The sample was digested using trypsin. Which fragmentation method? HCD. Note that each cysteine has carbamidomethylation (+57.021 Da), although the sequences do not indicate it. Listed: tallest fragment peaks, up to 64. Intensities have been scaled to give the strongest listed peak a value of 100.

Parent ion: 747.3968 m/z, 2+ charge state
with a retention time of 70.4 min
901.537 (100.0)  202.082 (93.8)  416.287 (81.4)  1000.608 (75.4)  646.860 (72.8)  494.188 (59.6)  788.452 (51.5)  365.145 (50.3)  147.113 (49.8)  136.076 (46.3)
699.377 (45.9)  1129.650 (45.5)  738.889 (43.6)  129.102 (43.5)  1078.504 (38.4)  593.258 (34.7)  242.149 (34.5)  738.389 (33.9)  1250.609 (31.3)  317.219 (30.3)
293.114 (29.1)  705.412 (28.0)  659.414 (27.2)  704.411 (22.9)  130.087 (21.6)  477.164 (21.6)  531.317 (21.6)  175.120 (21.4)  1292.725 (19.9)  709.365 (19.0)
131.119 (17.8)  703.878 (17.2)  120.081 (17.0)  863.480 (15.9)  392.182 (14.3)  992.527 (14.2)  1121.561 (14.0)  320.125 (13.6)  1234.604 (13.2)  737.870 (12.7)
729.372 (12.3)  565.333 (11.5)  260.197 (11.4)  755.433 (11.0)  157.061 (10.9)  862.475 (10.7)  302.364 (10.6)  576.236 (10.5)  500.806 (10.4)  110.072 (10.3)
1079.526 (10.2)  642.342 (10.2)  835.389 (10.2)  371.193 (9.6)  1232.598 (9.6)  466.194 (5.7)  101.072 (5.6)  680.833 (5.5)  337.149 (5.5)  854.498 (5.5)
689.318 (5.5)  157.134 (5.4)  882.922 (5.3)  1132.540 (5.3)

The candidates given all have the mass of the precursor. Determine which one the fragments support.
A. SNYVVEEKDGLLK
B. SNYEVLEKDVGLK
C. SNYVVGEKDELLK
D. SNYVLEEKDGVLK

B fits best. The b and y ion matches total 10 for A, 22 for B, 10 for C and 16 for D.

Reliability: 0.99
Assignments: y1-H2O = 129.102 | y1-NH3 = 130.087 | imm Y = 136.076 | y1 = 147.113 | b2 = 202.082 | y2 = 260.197 | int. YE = 293.114 | y3 = 317.219 | a3 = 337.149 | b3 = 365.145 | int. YEV = 392.182 | y4 = 416.287 | a4 = 466.194 | b4-NH3 = 477.164 | b4 = 494.188 | y9²⁺ = 500.806 | y5 = 531.317 | y10²⁺ = 565.333 | b5-NH3 = 576.236 | b5 = 593.258 | y11²⁺ = 646.860 | y6 = 659.414 | b6-NH3 = 689.318 | y12²⁺ = 703.878 | precursor-H2O²⁺ = 738.389 | precursor-NH3²⁺ = 738.889 | y7 = 788.452 | b7 = 835.389 | y8 = 901.537 | y9 = 1000.608 | b9 = 1078.504 | y10 = 1129.650 | b11 = 1234.604 | y11 = 1292.725